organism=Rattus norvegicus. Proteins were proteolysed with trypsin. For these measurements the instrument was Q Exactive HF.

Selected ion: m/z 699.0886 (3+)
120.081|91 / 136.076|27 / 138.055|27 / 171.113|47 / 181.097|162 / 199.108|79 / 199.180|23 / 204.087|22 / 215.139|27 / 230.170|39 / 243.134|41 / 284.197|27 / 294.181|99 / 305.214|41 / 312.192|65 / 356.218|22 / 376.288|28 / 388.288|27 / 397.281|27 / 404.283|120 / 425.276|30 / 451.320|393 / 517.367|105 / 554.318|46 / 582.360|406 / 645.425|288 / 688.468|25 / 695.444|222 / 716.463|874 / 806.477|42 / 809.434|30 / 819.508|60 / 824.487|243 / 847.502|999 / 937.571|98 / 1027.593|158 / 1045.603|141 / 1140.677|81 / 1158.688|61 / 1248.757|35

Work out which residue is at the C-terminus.
It is lysine (K).

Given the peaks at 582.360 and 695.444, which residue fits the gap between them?
The peaks are 113.084 apart, matching leucine or isoleucine (L/I) with residue mass 113.084.

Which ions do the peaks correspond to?
171.113 (int(PT-CO)), 181.097 (int(PT-H2O)), 199.108 (int(PT)), 215.139 (int(TL)), 243.134 (int(IE)), 294.181 (int(PTL-H2O)), 305.214 (tag ion), 312.192 (int(PTL)), 356.218 (int(LIE)), 376.288 (a1), 404.283 (b1), 425.276 (int(PTLI)), 451.320 (y1), 517.367 (b2), 554.318 (int(PTLIE)), 582.360 (y2), 645.425 (b3), 688.468 (a4), 695.444 (y3), 716.463 (b4), 806.477 (y4-H2O), 819.508 (a5), 824.487 (y4), 847.502 (b5), 937.571 (y5), 1027.593 (b7-H2O), 1045.603 (b7), 1140.677 (b8-H2O), 1158.688 (b8), 1248.757 (y8)

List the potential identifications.
(tmtpro)-VIQAMPTLIELMK(tmtpro), 99%

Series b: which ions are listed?
b1, b2, b3, b4, b5, b7 and b8.

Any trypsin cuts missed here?
It has none.